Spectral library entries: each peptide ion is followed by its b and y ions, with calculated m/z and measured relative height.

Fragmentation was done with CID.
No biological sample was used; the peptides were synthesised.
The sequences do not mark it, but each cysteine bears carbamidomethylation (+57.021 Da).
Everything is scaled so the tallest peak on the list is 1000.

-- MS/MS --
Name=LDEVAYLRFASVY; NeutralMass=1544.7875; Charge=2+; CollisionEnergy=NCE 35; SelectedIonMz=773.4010
m/z | Relative intensity | assignment
1178.62 | 1000 | b10
742.39 | 476 | y6
633.33 | 381 | b11++
1265.65 | 365 | b11
682.86 | 349 | b12++
960.51 | 333 | b8
1018.54 | 333 | y8
1089.57 | 317 | y9
855.47 | 254 | y7
368.18 | 175 | y3
659.35 | 159 | y11++
716.86 | 159 | y12++
691.33 | 143 | b6
589.81 | 127 | b10++
804.41 | 127 | b7
528.27 | 111 | b5
1107.58 | 111 | b9
281.15 | 95 | y2
509.77 | 95 | y8++
586.29 | 95 | y5
457.23 | 79 | b4
1364.72 | 79 | b12
358.16 | 63 | b3
1188.64 | 63 | y10
439.22 | 32 | y4
554.30 | 32 | b9++
594.82 | 32 | y10++
229.12 | 16 | b2
480.76 | 16 | b8++
545.29 | 16 | y9++

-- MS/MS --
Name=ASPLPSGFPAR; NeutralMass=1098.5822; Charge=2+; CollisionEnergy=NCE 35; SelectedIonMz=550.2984
m/z | Relative intensity | assignment
471.26 | 1000 | y9++
731.38 | 660 | y7
369.21 | 160 | b4
366.20 | 130 | y7++
514.78 | 120 | y10++
634.33 | 70 | y6
159.08 | 60 | b2
466.27 | 60 | b5
941.52 | 60 | y9
256.13 | 30 | b3
343.21 | 30 | y3
757.39 | 20 | b8
490.28 | 10 | y4
844.47 | 10 | y8

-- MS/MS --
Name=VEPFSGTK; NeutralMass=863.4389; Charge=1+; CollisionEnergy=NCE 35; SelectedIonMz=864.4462
m/z | Relative intensity | assignment
636.34 | 1000 | y6
392.21 | 60 | y4
718.34 | 50 | b7
539.28 | 30 | y5
305.18 | 20 | y3
617.29 | 20 | b6
765.38 | 10 | y7

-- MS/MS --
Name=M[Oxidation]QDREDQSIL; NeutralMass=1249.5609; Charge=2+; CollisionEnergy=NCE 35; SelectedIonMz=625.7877
m/z | Relative intensity | assignment
560.24 | 1000 | b9++
503.70 | 343 | b8++
547.23 | 179 | b4
1006.39 | 164 | b8
919.36 | 119 | b7
460.28 | 104 | y4
791.30 | 45 | b6
245.19 | 30 | y2
332.22 | 15 | y3
676.27 | 15 | b5
1119.47 | 15 | b9

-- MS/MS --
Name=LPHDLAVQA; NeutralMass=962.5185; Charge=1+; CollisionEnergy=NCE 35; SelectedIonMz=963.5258
m/z | Relative intensity | assignment
753.39 | 1000 | y7
746.42 | 580 | b7
874.48 | 580 | b8
647.35 | 210 | b6
463.23 | 60 | b4
576.31 | 60 | b5
850.44 | 40 | y8
348.20 | 30 | b3
501.30 | 20 | y5
616.33 | 10 | y6